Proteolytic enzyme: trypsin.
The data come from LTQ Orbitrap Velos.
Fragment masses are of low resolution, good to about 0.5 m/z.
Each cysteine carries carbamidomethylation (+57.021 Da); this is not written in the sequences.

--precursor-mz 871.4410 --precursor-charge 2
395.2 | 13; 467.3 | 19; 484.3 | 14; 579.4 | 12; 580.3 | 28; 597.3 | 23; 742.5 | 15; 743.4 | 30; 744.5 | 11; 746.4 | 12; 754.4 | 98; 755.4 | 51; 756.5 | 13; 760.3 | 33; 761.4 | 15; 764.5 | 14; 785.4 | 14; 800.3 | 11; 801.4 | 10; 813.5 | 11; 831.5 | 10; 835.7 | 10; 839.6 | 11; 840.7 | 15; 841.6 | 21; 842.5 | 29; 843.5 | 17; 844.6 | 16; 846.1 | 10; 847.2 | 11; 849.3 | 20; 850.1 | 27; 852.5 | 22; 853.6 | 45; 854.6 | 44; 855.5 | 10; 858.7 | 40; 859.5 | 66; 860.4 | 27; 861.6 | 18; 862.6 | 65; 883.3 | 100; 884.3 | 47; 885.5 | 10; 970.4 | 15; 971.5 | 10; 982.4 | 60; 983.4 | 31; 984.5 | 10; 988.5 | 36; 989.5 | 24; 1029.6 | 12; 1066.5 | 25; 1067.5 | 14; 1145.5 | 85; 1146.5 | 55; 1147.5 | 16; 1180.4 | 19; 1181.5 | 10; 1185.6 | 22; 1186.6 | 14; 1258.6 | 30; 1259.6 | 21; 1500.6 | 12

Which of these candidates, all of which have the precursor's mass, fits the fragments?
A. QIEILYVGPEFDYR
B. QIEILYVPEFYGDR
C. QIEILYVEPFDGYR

(C)
A count of matched b and y ions gives 9 for A, 9 for B and 12 for C.

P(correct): 99%
Annotation:
y3	395.2
b4-NH3	467.3
b4	484.3
b5-H2O	579.4
b5-NH3	580.3
b5	597.3
b6-NH3	743.4
b6-NH3 isotope	744.5
y6	754.4
y6 isotope	755.4
b6	760.3
b6 isotope	761.4
b7-NH3	842.5
b7-NH3 isotope	843.5
b7	859.5
b7 isotope	860.4
precursor-H2O++	862.6
y7	883.3
y7 isotope	884.3
y8	982.4
y8 isotope	983.4
b8	988.5
b8 isotope	989.5
y9	1145.5
y9 isotope	1146.5
y10	1258.6
y10 isotope	1259.6
y12	1500.6